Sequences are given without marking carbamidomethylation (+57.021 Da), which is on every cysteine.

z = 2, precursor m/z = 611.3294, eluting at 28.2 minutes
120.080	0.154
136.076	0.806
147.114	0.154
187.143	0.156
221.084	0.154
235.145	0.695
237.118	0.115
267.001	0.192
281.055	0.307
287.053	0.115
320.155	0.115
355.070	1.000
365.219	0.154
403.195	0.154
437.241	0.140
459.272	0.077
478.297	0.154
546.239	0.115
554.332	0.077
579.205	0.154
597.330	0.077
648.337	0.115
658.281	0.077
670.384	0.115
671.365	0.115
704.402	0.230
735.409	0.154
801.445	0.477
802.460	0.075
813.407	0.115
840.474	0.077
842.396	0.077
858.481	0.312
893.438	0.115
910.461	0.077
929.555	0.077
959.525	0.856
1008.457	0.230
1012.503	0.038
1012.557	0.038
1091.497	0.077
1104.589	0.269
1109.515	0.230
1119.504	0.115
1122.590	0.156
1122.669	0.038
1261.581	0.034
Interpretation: VYTGPPEIAFK 0.99
Modified residues: none | Error: +0.1 ppm | Matched intensity: 52% | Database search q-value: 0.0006 | Protein match: Pathogen-related protein (LOC101493688, A0A1S2XGI3) | Location: 145-155 | Neutral mass: 1220.644 Da
Annotation: 147.114 y1, 365.219 y3, 478.297 y4, 704.402 y6, 801.445 y7, 858.481 y8, 959.525 y9, 1122.590 y10, 840.474 y8-H2O, 1104.589 y10-H2O, 403.195 b4-H2O, 910.461 b9-H2O, 235.145 a2, 437.241 int PPEI, 120.080 F immonium, 136.076 Y immonium

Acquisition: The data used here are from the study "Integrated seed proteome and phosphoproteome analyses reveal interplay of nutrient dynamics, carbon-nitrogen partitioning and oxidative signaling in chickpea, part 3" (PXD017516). The sample comes from Cicer arietinum. Protein digestion was performed with trypsin. The instrument in this experiment was TripleTOF 6600.